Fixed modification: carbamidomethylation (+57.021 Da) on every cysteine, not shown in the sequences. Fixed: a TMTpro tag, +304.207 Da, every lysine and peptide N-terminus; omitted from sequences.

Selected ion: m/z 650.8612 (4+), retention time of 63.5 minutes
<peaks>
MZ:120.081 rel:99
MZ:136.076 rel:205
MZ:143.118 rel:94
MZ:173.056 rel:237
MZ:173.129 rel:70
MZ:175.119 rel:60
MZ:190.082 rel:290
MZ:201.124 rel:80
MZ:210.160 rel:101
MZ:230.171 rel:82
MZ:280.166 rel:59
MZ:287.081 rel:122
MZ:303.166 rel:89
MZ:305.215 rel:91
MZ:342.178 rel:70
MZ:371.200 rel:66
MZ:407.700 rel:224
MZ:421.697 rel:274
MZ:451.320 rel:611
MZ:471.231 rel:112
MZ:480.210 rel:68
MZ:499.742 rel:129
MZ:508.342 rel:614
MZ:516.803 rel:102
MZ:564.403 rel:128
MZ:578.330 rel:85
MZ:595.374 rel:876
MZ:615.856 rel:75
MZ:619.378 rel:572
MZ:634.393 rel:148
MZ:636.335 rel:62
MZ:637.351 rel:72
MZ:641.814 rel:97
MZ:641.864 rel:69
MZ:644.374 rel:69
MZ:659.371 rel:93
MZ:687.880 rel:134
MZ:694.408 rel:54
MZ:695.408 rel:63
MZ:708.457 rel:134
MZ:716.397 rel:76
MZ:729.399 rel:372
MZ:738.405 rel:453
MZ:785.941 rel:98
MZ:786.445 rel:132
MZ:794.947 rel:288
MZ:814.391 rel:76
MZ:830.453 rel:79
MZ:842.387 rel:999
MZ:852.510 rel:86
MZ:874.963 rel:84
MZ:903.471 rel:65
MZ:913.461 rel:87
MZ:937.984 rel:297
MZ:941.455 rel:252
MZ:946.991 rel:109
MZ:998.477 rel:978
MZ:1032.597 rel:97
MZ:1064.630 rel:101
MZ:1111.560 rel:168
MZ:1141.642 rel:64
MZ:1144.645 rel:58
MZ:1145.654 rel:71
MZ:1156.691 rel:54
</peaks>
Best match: RDLELTPTSGTLCGSLSGK
Reliability: 0.99
Other contenders: n/a
Mass error: +0.8 ppm | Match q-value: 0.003 | Taxon: Mus musculus | Residues whose order the peaks leave open: R1-T6, P7-T8
Fragment matches: 173.129: int. SL-28; 201.124: int. SL; 305.215: cleaved tag; 451.320: y1; 508.342: y2; 516.803: b6^2+; 595.374: y3; 615.856: b8^2+; 659.371: b9^2+; 687.880: b10^2+; 708.457: y4; 729.399: b11-18^2+; 738.405: b11^2+; 785.941: b12-18^2+; 786.445: b12-18^2+ isotope; 794.947: b12^2+; 852.510: y6; 874.963: b13^2+; 903.471: b14^2+; 937.984: b15-18^2+; 946.991: b15^2+; 1032.597: b6

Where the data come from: Species of origin: Mus musculus. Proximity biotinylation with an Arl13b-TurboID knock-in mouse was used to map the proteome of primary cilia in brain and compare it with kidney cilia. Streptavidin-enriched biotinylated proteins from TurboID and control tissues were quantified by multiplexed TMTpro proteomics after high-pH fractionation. Sample conditions: extract: streptavidin-enriched biotinylated proteins; fraction: fraction 7. Proteins were proteolysed with trypsin. Precursors were fragmented using HCD.